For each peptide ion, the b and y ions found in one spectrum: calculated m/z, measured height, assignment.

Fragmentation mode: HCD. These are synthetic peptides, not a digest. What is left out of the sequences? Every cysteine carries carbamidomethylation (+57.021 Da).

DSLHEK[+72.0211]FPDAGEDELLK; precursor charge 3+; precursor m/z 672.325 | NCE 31
<peaks>
147.113 42 <y1>,
203.066 5 <b2>,
260.197 21 <y2>,
373.281 6 <y3>,
391.688 18 <b6²⁺>,
402.211 1 <y7²⁺>,
437.729 4 <y8²⁺>,
453.209 21 <b4>,
502.324 12 <y4>,
513.748 3 <b8²⁺>,
543.769 38 <y10²⁺>,
582.252 30 <b5>,
617.304 5 <y11²⁺>,
617.350 17 <y5>,
635.291 3 <b11²⁺>,
717.362 6 <y12²⁺>,
746.393 51 <y6>,
782.368 100 <b6>,
803.415 47 <y7>,
850.412 1 <y14²⁺>,
874.452 42 <y8>,
906.954 7 <y15²⁺>,
929.436 71 <b7>,
950.470 2 <y16²⁺>,
989.479 36 <y9>,
1086.531 38 <y10>,
1141.516 8 <b9>
</peaks>

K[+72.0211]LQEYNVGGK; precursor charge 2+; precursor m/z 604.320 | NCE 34
<peaks>
147.113 35 <y1>,
204.134 25 <y2>,
261.156 43 <y3>,
314.207 78 <b2>,
360.224 21 <y4>,
442.266 13 <b3>,
474.267 24 <y5>,
637.330 29 <y6>,
766.373 37 <y7>,
894.432 100 <y8>,
1007.516 52 <y9>
</peaks>

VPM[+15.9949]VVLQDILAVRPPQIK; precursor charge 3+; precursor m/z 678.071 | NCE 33
<peaks>
147.113 31 <y1>,
197.128 17 <b2>,
260.197 21 <y2>,
344.164 54 <b3>,
443.232 46 <b4>,
454.787 8 <y8²⁺>,
485.308 6 <y4>,
511.329 15 <y9²⁺>,
542.301 18 <b5>,
567.872 20 <y10²⁺>,
582.361 59 <y5>,
625.385 11 <y11²⁺>,
655.385 13 <b6>,
689.414 35 <y12²⁺>,
738.462 35 <y6>,
745.956 55 <y13²⁺>,
783.443 4 <b7>,
795.490 42 <y14²⁺>,
837.531 38 <y7>,
845.025 42 <y15²⁺>,
898.470 26 <b8>,
908.568 100 <y8>,
918.542 14 <y16²⁺>,
1011.554 7 <b9>,
1021.652 88 <y9>,
1134.736 19 <y10>,
1249.763 41 <y11>,
1377.821 19 <y12>,
1490.905 12 <y13>,
1589.974 5 <y14>
</peaks>

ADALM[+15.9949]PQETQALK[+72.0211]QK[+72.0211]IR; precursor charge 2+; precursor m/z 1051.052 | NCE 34
<peaks>
175.119 23 <y1>,
187.071 11 <b2>,
258.108 55 <b3>,
288.203 12 <y2>,
371.193 25 <b4>,
488.319 7 <y3>,
518.228 9 <b5>,
616.378 15 <y4>,
792.441 10 <y12²⁺>,
816.494 20 <y5>,
929.578 12 <y6>,
1000.615 19 <y7>,
1128.674 16 <y8>,
1229.721 26 <y9>,
1358.764 22 <y10>,
1486.822 5 <y11>,
1583.875 100 <y12>
</peaks>

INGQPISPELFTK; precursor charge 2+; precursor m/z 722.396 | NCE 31
<peaks>
147.113 17 <y1>,
228.134 45 <b2>,
248.160 7 <y2>,
285.156 45 <b3>,
367.708 1 <y6²⁺>,
413.214 12 <b4>,
508.313 12 <y4>,
510.267 8 <b5>,
516.292 17 <y9²⁺>,
637.356 13 <y5>,
710.383 1 <b7>,
734.408 41 <y6>,
821.440 41 <y7>,
934.524 8 <y8>,
1031.577 100 <y9>,
1159.636 1 <y10>,
1216.657 13 <y11>,
1330.700 1 <y12>
</peaks>

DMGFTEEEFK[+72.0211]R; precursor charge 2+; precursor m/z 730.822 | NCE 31
<peaks>
175.119 40 <y1>,
247.075 64 <b2>,
304.096 79 <b3>,
375.235 11 <y2>,
390.698 1 <y5²⁺>,
451.165 5 <b4>,
455.219 4 <y6²⁺>,
505.743 2 <y7²⁺>,
522.303 24 <y3>,
552.212 5 <b5>,
579.277 1 <y8²⁺>,
607.788 1 <y9²⁺>,
651.346 26 <y4>,
681.255 1 <b6>,
780.389 49 <y5>,
810.297 1 <b7>,
909.431 48 <y6>,
1010.479 100 <y7>,
1086.408 1 <b9>,
1157.547 14 <y8>,
1214.569 39 <y9>,
1286.525 1 <b10>
</peaks>

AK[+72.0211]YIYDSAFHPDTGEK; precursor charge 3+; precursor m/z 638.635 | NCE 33
<peaks>
147.113 15 <y1>,
272.160 84 <b2>,
276.155 3 <y2>,
333.177 6 <y3>,
392.185 12 <y7²⁺>,
434.225 35 <y4>,
435.224 32 <b3>,
465.719 3 <y8²⁺>,
501.238 2 <y9²⁺>,
544.754 15 <y10²⁺>,
548.308 1 <b4>,
549.251 7 <y5>,
602.267 9 <y11²⁺>,
646.304 100 <y6>,
683.799 30 <y12²⁺>,
740.341 11 <y13²⁺>,
740.841 15 <b12²⁺>,
783.363 24 <y7>,
821.873 9 <y14²⁺>,
930.432 21 <y8>,
1001.469 11 <y9>,
1088.501 22 <y10>,
1203.528 25 <y11>,
1366.591 38 <y12>,
1479.675 2 <y13>
</peaks>

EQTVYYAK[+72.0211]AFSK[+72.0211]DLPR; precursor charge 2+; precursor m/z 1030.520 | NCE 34
<peaks>
175.119 31 <y1>,
258.108 29 <b2>,
272.172 41 <y2>,
359.156 23 <b3>,
385.256 63 <y3>,
458.225 11 <b4>,
500.283 14 <y4>,
621.288 7 <b5>,
700.399 10 <y5>,
787.431 35 <y6>,
934.499 48 <y7>,
1005.536 76 <y8>,
1205.652 60 <y9>,
1276.690 100 <y10>,
1439.753 76 <y11>,
1602.816 72 <y12>,
1701.885 7 <y13>
</peaks>

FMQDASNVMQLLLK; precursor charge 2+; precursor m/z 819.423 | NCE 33
<peaks>
147.113 56 <y1>,
260.197 61 <y2>,
279.116 49 <b2>,
373.281 41 <y3>,
407.175 16 <b3>,
486.365 56 <y4>,
522.202 21 <b4>,
593.239 14 <b5>,
614.424 35 <y5>,
745.464 81 <y6>,
844.532 23 <y7>,
958.575 32 <y8>,
1045.607 100 <y9>,
1116.645 54 <y10>,
1231.672 94 <y11>,
1359.730 44 <y12>
</peaks>